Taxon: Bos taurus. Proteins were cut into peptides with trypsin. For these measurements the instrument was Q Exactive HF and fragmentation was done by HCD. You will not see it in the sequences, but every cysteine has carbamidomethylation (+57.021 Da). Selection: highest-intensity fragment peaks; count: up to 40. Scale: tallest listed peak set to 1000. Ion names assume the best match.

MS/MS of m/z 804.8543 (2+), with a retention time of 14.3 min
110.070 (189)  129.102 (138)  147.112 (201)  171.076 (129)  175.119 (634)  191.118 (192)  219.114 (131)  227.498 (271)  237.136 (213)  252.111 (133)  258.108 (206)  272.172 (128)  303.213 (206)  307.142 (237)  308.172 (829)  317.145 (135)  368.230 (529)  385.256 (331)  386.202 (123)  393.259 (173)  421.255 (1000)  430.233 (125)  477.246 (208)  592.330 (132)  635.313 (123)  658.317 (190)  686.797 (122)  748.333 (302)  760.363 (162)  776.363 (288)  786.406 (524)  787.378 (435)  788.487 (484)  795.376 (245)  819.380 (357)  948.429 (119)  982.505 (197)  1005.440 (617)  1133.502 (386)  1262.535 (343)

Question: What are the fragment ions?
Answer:
* 175.119 = y(1)
* 191.118 = a(2)
* 219.114 = b(2)
* 258.108 = internal GEA
* 272.172 = y(2)
* 686.797 = y(13)-H2O++
* 748.333 = y(7)
* 819.380 = y(8)
* 948.429 = y(9)
* 1005.440 = y(10)
* 1133.502 = y(11)
* 1262.535 = y(12)

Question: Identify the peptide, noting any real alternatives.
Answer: {"AFQEQGEAGCASTPR": "99%"}